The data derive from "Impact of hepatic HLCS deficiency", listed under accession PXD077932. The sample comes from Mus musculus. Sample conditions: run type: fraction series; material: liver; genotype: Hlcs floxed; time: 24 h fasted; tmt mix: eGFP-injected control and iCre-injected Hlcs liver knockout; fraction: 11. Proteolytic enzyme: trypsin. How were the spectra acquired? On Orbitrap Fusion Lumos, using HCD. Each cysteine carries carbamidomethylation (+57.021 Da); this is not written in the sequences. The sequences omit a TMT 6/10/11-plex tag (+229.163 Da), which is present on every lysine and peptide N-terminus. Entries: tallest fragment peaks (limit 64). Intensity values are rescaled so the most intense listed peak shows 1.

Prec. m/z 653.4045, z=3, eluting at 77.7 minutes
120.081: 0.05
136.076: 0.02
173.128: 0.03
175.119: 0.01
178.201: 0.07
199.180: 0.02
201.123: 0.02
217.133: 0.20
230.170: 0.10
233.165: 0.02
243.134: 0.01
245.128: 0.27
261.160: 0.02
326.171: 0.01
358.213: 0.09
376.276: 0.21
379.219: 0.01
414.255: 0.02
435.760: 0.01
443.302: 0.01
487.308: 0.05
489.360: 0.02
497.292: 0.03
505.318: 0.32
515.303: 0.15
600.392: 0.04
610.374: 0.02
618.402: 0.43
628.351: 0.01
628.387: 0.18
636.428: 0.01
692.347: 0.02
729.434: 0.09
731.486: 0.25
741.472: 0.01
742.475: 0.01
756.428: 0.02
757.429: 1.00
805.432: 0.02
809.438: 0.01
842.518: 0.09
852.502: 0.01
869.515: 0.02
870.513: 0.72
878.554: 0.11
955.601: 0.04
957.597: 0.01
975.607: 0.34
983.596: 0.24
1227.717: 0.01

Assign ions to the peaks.
120.081 imm(F)
217.133 internal PF-CO
230.170 tag ion
233.165 internal FI-CO
243.134 internal IE
245.128 internal PF
261.160 internal FI
358.213 internal IPF
376.276 y_1
414.255 b_2
487.308 a_3
497.292 b_3-H2O
505.318 y_2
515.303 b_3
600.392 y_3-H2O
610.374 b_4-H2O
618.402 y_3
628.387 b_4
729.434 a_5
731.486 y_4
757.429 b_5
842.518 a_6
852.502 b_6-H2O
870.513 b_6
878.554 y_5
955.601 a_7
957.597 y_6-H2O
975.607 y_6
983.596 b_7
1227.717 b_9

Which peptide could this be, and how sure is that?
* PSTIELIPFIIEK	0.99

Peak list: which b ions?
b2, b3, b4, b5, b6, b7 and b9.

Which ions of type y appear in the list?
y1, y2, y3, y4, y5 and y6.

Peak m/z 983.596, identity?
The signal at m/z 983.596 corresponds to b_7, namely the first 7 residues (PSTIELI), charge 1+.